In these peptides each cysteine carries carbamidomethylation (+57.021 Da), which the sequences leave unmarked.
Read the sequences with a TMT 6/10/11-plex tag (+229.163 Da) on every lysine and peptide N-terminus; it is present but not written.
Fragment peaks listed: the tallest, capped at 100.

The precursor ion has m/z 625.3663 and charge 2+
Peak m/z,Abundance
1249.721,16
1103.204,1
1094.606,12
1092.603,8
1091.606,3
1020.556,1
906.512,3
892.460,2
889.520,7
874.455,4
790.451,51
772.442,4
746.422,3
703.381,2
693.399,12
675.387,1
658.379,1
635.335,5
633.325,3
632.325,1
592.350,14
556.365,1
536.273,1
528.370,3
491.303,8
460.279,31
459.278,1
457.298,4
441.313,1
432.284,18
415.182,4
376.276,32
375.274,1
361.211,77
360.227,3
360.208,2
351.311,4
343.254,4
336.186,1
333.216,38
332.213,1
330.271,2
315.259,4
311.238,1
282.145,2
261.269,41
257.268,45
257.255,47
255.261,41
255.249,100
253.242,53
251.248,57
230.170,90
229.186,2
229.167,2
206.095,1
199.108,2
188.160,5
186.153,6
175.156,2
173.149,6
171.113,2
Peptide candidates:
#1 MVPTTDK (confident, 99%)
Mods: only the fixed ones
Monoisotopic mass: 1248.7154 Da
Bonds covered: 6 of 6
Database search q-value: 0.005
Observed mass: 1248.718 Da
Stretches of unproven order: none
Peaks accounted for: 230.170: tag ion | 333.216: a1 | 361.211: b1 | 376.276: y1 | 415.182: int(PTTD) | 432.284: a2 | 460.279: b2 | 491.303: y2 | 592.350: y3 | 658.379: b4 | 675.387: y4-H2O | 693.399: y4 | 772.442: y5-H2O | 790.451: y5 | 874.455: b6 | 889.520: y6 | 1249.721: precursor

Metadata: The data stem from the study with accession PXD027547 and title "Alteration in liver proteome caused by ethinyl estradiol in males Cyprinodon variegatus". The sample was taken from Cyprinodon variegatus. Experimental condition: run type: fraction series; material: liver; sex: male; TMT mix: 5 ethinyl estradiol 100 ng/L pools and 5 solvent control (DMSO) pools; time: 7 days exposure. The protein sample was treated with trypsin for digestion. For these measurements the instrument was LTQ Orbitrap Elite.